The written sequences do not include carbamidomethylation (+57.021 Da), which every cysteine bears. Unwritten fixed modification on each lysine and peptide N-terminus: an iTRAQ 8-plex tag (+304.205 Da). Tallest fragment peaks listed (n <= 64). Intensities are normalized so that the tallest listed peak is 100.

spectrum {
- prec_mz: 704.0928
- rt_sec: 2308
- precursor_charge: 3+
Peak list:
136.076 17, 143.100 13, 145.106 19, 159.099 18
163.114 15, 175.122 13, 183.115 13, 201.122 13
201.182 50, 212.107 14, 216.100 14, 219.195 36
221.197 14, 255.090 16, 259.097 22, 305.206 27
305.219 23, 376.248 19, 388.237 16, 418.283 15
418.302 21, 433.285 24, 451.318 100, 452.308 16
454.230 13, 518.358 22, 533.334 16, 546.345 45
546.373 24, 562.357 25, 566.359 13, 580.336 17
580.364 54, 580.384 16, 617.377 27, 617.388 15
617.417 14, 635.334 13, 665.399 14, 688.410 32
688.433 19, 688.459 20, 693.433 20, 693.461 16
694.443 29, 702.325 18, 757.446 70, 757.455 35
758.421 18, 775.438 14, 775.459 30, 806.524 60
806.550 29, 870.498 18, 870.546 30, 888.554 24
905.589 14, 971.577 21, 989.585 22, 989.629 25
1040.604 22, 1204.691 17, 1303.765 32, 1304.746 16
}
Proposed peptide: AGIAASLTSQVLIEK selected as M+1
How sure: fairly confident
Alternatives: AGIAASLTSQ[Deamidated]VLIEK (doubtful)
The extra dalton could be deamidation or an isotope peak.
Modifications: only the fixed ones
Calculated monoisotopic mass: 2108.2666 Da
Explained intensity: 42%
Cleavages seen: 12 of 14
Observed mass: 2109.257 Da (M+1 peak)
Labelled peaks for the leading candidate:
376.248 → b1
451.318 → y1
518.358 → a3
546.345 → b3
562.357 → y2-18
580.364 → y2
617.388 → b4
688.433 → b5
693.433 → y3
694.443 → y3 13C
757.455 → b6-18
775.459 → b6
806.524 → y4
870.546 → b7-18
888.554 → b7
905.589 → y5
971.577 → b8-18
989.585 → b8
1204.691 → b10
1303.765 → b11

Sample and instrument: This one is from Arachis hypogaea. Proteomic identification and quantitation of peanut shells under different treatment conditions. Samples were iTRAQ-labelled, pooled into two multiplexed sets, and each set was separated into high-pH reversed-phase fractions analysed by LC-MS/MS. Recorded for this sample: run type: fraction series; material: shell; extract: high-pH reversed-phase peptide fraction; itraq channels: mixed treatment conditions. The digest was prepared with trypsin. The peptides were measured on TripleTOF 5600.